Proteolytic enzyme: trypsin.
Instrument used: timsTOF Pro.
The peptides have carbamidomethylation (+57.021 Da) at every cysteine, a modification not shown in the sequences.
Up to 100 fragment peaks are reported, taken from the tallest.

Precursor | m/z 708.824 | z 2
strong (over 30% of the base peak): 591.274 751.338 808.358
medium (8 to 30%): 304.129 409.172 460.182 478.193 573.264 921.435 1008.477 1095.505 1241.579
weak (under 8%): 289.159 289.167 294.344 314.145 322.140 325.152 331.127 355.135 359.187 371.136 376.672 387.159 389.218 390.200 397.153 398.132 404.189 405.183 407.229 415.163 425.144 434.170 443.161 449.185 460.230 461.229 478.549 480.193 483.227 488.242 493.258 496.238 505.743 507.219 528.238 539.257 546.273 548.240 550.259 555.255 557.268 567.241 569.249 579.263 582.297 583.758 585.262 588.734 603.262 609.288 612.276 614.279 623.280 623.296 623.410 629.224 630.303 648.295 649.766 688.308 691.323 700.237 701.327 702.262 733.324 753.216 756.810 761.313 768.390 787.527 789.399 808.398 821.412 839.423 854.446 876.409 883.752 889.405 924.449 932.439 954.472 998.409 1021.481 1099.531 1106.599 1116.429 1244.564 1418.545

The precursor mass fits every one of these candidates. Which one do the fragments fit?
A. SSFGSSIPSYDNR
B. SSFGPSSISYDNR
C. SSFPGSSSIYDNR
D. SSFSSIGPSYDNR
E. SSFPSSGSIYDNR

Option D, SSFSSIGPSYDNR. Per candidate, the matched b and y ions number 6 for A, 5 for B, 5 for C, 11 for D and 5 for E.

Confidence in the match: 99%
Ions assigned: 289.159 [y2]; 304.129 [b3-H2O]; 322.140 [b3]; 387.159 [y3-NH3]; 404.189 [y3]; 409.172 [b4]; 461.229 [y8^2+]; 478.193 [b5-H2O]; 539.257 [y10-H2O^2+]; 591.274 [b6-H2O]; 609.288 [b6]; 648.295 [b7-H2O]; 733.324 [y6-H2O]; 751.338 [y6]; 808.358 [y7]; 921.435 [y8]; 1008.477 [y9]; 1095.505 [y10]